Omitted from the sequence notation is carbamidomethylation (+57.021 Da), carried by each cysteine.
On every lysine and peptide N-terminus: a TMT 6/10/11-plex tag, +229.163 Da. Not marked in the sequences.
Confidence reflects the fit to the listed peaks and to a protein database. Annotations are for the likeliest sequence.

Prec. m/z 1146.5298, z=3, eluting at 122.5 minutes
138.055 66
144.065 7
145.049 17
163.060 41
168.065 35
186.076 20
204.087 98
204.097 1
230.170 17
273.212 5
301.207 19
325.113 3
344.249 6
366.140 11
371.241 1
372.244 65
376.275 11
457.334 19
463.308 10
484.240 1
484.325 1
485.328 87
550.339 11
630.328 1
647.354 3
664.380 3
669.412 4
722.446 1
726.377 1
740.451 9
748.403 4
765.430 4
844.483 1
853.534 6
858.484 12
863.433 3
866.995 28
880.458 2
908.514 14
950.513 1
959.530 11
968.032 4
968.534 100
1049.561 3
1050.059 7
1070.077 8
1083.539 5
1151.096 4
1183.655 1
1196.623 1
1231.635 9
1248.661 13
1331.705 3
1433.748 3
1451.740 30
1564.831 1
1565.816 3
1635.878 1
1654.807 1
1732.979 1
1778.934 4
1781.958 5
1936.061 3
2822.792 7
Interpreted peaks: 968.534 -> Y1++ | 204.087 -> ox HexNAc | 485.328 -> b3 | 138.055 -> ox HexNAc fragment | 372.244 -> b2 | 168.065 -> ox HexNAc-2H2O | 866.995 -> Y0++ | 186.076 -> ox HexNAc-H2O | 301.207 -> b1 | 457.334 -> a3 | 230.170 -> cleaved tag | 1248.661 -> y10 | 366.140 -> ox HexHexNAc | 376.275 -> y1 | 550.339 -> y3 | 463.308 -> y2 | 740.451 -> b6 | 1231.635 -> y10-NH3 | 1070.077 -> Y2++ | 144.065 -> ox HexNAc fragment | 853.534 -> b7 | 344.249 -> a2 | 273.212 -> a1 | 765.430 -> y5 | 1151.096 -> Y3++ | 669.412 -> b5 | 748.403 -> y5-NH3 | 863.433 -> y6-NH3 | 1936.061 -> Y1 | 647.354 -> y4-NH3 | 664.380 -> y4 | 880.458 -> y6 | 1183.655 -> b10 | 484.240 -> int. PSALD | 722.446 -> b6-H2O | 1732.979 -> Y0
Candidate: AAIPSALDTN[Glycan:HexNAc2Hex8]SSK with an M+2 precursor (90%)
Monoisotopic mass: 3434.5586 Da | Explained intensity: 79% | Protein match: Galectin-3-binding protein (LGALS3BP, Q08380) | Residues: 542-554 | Observed mass: 3436.568 Da (M+2 peak)

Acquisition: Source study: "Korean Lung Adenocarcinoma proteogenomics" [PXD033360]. The sample originates from Homo sapiens. Experimental condition: material: lung tissue; clinical group: never-smoker lung adenocarcinoma without EGFR or ALK alteration; extract: tryptic peptides, high-pH reversed-phase fraction, global proteome; fraction: 18. enzyme=trypsin. Recorded with HCD fragmentation (instrument: Q Exactive).